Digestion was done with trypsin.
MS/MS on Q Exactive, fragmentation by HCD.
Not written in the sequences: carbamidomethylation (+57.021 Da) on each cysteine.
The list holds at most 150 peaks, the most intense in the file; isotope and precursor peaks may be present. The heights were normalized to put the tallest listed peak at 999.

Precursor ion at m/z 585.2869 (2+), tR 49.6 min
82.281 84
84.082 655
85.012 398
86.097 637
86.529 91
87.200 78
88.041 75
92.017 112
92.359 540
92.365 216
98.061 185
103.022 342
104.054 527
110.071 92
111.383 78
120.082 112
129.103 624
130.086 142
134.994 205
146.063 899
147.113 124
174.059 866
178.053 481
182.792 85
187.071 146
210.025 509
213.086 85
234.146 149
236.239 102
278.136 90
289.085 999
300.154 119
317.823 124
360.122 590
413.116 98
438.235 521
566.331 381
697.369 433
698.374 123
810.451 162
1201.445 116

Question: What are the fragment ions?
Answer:
ion	m/z
y1 +K	147.113
y2 +S	234.146
y4 +GF	438.235
y5 +K	566.331
y6 +M	697.369
y7 +L	810.451
b1 +[Acetyl]-M	174.059
b2 +D	289.085
b3 +A	360.122
y1-H2O	129.103
y1-NH3	130.086
a1	146.063
int(DA)	187.071
int(DAL)	300.154
K-NH3 immonium	84.082
L/I immonium	86.097
M immonium	104.054
F immonium	120.082
y6 isotope	698.374

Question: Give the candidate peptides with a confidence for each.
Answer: [Acetyl]-MDALMKGFSK
ID confidence: near certain

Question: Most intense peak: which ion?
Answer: Assignment for m/z 289.085: b2, i.e. the first 2 residues (MD), charge 1+.

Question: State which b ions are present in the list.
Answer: b1, b2 and b3.

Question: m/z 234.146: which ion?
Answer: The ion at m/z 234.146 is y2, corresponding to the last 2 residues (SK), charge 1+.